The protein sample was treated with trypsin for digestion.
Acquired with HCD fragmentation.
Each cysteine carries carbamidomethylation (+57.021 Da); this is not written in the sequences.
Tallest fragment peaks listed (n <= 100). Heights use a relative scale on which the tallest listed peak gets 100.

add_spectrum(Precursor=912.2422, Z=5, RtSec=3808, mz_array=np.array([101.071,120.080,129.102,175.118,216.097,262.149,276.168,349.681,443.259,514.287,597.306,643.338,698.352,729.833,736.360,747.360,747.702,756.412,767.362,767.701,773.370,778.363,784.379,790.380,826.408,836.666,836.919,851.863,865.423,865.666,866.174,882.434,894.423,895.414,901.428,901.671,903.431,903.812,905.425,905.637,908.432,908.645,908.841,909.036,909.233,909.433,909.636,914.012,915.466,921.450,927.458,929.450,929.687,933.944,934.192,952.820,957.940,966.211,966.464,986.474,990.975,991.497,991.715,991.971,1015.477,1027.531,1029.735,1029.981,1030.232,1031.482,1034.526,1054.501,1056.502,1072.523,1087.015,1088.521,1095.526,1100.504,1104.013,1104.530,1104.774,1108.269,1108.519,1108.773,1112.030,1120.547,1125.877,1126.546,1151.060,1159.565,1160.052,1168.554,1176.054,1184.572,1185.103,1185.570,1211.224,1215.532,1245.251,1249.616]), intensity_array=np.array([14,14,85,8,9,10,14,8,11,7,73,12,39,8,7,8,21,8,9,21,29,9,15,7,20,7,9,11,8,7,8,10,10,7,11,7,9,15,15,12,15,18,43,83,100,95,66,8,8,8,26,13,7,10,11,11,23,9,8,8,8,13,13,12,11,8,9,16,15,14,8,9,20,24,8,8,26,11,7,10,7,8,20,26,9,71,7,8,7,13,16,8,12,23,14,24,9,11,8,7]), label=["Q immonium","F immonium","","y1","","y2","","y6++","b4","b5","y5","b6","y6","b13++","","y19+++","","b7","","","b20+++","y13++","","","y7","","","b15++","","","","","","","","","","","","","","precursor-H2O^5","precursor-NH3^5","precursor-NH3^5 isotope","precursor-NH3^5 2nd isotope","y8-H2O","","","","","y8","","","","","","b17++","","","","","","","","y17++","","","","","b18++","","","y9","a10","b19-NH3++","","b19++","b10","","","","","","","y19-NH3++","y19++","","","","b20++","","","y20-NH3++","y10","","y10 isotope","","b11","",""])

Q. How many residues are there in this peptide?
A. Length: 39 residues.

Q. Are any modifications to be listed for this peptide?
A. No, none.

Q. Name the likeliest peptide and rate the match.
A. KSQVAELNDDDKDDEIVFKQPISCVKEEIQETQTPTHSR
Confidence in the match: 99%

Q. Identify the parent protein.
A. MKI67 FHA domain-interacting nucleolar phosphoprotein (NIFK, Q9BYG3), residues 246 to 284.

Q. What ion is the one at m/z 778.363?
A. At m/z 778.363 the ion is y13++, which denotes the last 13 residues (EEIQETQTPTHSR), charge 2+.

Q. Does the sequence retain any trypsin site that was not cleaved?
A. Missed cleavages: 4; C-terminal to K1, K12, K19 and K26.